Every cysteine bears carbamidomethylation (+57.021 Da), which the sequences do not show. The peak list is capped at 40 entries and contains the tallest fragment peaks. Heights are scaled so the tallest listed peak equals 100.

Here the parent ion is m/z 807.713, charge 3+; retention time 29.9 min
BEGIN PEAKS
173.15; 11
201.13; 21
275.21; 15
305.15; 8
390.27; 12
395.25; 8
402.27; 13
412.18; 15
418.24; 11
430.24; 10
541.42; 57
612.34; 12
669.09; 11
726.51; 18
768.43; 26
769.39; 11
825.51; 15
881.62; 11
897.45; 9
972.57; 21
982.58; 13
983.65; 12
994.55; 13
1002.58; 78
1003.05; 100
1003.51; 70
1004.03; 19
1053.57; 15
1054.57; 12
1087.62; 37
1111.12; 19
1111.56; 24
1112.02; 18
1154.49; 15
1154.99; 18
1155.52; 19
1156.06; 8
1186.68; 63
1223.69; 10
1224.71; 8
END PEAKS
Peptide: ISGCPNSCGQHGIATIGFFGGGAR
Reliability: probable, 90%
Mods: only the fixed ones
Theoretical neutral mass: 2420.1114 Da
Explained intensity: 33%
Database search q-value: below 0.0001
Peaks accounted for: 768.43 is y8; 881.62 is y9 +I; 982.58 is y10 +T; 1053.57 is y11 +A; 1223.69 is y13 +GI; 1002.58 is y20++; 1111.12 is y22++ +GC; 1154.99 is y23++ +S; 201.13 is b2 +IS; 418.24 is b4 +GC; 173.15 is a2; 390.27 is a4; 612.34 is y13++ or b6-NH3; 769.39 is y8 M+1; 1054.57 is y11 M+1; 1224.71 is y13 M+1

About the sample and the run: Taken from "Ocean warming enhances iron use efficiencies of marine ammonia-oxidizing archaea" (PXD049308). Sampled organism(s): Nitrosopumilus maritimus SCM1. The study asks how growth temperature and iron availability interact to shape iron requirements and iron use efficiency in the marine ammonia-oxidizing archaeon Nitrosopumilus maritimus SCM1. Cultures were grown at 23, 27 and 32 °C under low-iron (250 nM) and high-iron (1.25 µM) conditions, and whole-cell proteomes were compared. Mid-exponential cells; proteins extracted by modified bead-beating method, trypsin digested; LC-MS/MS on Dionex nanoLC coupled to Thermo Orbitrap Fusion. Recorded for this sample: strain: SCM1; material: whole cells; medium: trace metal clean medium with 1 mM ammonia. Proteins were proteolysed with trypsin. The data come from Orbitrap Fusion. The fragment scans are low resolution (about ±0.5 m/z).